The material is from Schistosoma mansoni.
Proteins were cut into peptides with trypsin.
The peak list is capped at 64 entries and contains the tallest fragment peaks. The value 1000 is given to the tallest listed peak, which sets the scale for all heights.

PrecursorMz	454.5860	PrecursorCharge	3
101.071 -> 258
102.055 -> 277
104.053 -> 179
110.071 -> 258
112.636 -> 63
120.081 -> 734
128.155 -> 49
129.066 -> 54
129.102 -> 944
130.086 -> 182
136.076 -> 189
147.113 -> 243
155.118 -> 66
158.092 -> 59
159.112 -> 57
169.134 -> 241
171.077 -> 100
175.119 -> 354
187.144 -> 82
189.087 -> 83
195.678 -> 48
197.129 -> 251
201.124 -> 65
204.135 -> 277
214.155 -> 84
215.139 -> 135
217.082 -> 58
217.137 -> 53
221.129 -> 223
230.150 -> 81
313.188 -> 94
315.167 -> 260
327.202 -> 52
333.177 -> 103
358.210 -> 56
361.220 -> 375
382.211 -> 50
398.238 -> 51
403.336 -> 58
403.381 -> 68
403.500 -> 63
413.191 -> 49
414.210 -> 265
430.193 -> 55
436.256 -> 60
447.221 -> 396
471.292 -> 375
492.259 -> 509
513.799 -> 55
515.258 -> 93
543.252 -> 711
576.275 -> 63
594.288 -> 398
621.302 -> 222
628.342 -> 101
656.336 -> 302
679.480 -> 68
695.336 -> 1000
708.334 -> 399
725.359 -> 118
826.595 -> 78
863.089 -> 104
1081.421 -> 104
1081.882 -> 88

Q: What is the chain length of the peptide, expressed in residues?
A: 12 residues.

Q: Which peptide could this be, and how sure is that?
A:
* TKQLPVTFNEGK [99%]

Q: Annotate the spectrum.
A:
- Q immonium, 101.071
- E immonium, 102.055
- F immonium, 120.081
- y1-H2O+, 129.102
- y1-NH3+, 130.086
- y1+, 147.113
- y2+, 204.135
- b2+, 230.150
- y3-H2O+, 315.167
- y3+, 333.177
- b3+, 358.210
- y4-NH3+, 430.193
- y4+, 447.221
- b4+, 471.292
- y5-H2O+, 576.275
- y5+, 594.288
- y6+, 695.336

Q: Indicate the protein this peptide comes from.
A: Rho GTPase (Rho1, Q9XZG7), residues 135 to 146; number of other genes with the same peptide: 1.

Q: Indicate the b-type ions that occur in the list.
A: b2, b3 and b4.

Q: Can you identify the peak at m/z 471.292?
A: m/z 471.292 is assigned as b4+, that is, the first 4 residues (TKQL), charge 1+.